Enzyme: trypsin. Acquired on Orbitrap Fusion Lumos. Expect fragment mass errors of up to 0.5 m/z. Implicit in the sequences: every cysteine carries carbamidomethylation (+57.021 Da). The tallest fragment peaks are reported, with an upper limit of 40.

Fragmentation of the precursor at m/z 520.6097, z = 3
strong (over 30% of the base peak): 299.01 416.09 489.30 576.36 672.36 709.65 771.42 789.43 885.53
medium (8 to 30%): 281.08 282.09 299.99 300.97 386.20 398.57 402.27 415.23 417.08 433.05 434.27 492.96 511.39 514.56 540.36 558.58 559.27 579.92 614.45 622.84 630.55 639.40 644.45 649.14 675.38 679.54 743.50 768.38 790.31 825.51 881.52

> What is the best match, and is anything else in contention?
ERDGTIVNVSSVAGR
Conf.: 0.99
Could also be: -

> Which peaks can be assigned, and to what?
576.36 [y6], 885.53 [b8], 672.36 [b6], 489.30 [y5], 771.42 [b7], 789.43 [y8], 675.38 [y7], 559.27 [b5], 579.92 [b11^2+], 434.27 [b8-H2O^2+], 492.96 [b9^2+], 790.31 [y8 M+1], 402.27 [y4], 386.20 [b7^2+ or y8-H2O^2+]

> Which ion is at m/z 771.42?
You are looking at b7 at m/z 771.42, which corresponds to the first 7 residues (ERDGTIV), charge 1+.

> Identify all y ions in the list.
y4, y5, y6, y7 and y8.

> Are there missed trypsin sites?
1 altogether: after R2.